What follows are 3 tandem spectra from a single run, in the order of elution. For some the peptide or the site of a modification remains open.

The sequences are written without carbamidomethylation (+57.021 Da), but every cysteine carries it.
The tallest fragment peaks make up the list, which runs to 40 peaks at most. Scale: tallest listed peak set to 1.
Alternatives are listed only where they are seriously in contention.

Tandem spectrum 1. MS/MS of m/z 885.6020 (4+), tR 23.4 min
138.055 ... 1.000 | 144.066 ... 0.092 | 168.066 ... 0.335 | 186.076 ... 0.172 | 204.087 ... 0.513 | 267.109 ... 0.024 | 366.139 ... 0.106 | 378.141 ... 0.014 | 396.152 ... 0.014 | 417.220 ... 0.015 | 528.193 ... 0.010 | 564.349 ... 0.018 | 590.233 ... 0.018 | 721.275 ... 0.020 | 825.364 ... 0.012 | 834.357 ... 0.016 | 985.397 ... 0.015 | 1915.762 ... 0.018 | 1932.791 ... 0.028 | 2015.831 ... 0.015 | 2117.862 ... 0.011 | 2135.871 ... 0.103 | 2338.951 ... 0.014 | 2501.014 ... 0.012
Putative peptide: HEEGHMLNCTCFGQGR carrying about 1607 Da of N-glycan of unsettled composition, probability 90%
Assigned peaks: HexNAc fragment at 138.055, HexNAc fragment at 144.066, HexNAc-2H2O at 168.066, HexNAc-H2O at 186.076, HexNAc at 204.087, b2+ at 267.109, HexHexNAc at 366.139, b3-H2O+ at 378.141, b3+ at 396.152, y4+ at 417.220, Hex2HexNAc at 528.193, b5+ at 590.233, b6+ at 721.275, y7+ at 825.364, b7+ at 834.357, y8+ at 985.397, Y0+ at 1932.791, Y1+ at 2135.871, Y2+ at 2338.951, Y3+ at 2501.014

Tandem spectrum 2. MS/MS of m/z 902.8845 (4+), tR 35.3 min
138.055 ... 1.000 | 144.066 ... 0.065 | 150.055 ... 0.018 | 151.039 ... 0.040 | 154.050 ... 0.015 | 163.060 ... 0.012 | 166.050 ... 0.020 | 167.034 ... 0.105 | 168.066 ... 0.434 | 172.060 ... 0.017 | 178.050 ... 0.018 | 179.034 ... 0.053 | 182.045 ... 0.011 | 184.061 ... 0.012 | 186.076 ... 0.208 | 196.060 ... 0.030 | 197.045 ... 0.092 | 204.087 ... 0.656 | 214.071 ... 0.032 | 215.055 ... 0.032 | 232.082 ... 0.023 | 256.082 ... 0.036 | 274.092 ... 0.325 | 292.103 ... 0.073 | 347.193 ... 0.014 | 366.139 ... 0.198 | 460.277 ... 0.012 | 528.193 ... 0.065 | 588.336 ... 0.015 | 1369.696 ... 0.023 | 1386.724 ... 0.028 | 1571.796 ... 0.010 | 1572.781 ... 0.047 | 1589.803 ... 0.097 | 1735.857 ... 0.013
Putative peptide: QELN[Glycan:HexNAc4Hex6Fuc1NeuAc1]NSLQLAEK, probability 90%
Modifications: an N-glycan of composition HexNAc4Hex6Fuc1NeuAc1 on N4
Intensity explained: 83%
Residues the ladder does not order: Q1-L7, A10-K12
Assigned peaks: HexNAc fragment at 138.055, HexNAc fragment at 144.066, HexNAc-2H2O at 168.066, HexNAc-H2O at 186.076, HexNAc at 204.087, NeuAc-H2O at 274.092, NeuAc at 292.103, y3+ at 347.193, HexHexNAc at 366.139, y4+ at 460.277, Hex2HexNAc at 528.193, y5+ at 588.336, Y0+ at 1386.724, Y1+ at 1589.803, Y1+Fuc+ at 1735.857

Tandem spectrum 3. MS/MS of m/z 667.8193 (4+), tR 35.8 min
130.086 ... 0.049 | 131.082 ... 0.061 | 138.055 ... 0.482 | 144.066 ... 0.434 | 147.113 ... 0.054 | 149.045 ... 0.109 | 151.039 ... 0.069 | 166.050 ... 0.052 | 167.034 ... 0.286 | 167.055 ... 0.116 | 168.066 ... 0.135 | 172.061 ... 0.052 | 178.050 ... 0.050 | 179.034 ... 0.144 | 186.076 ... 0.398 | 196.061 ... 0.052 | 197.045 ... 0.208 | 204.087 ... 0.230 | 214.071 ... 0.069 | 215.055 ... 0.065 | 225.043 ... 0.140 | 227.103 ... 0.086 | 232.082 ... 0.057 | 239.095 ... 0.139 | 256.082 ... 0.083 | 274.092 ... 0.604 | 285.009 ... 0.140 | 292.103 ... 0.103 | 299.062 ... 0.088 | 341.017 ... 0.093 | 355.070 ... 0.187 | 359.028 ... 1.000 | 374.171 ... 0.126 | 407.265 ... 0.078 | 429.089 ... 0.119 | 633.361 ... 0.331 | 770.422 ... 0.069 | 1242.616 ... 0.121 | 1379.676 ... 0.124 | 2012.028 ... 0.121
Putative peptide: unassigned

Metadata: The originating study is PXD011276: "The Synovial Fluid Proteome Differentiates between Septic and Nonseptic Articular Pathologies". Derived from Equus caballus. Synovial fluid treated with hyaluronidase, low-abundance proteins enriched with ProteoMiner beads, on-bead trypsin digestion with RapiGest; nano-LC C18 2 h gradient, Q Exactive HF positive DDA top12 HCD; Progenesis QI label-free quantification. Sample conditions: material: synovial fluid; health: healthy; collection: post mortem, abattoir; extract: ProteoMiner low-abundance protein enrichment, on-bead tryptic digest. Cleaved with trypsin.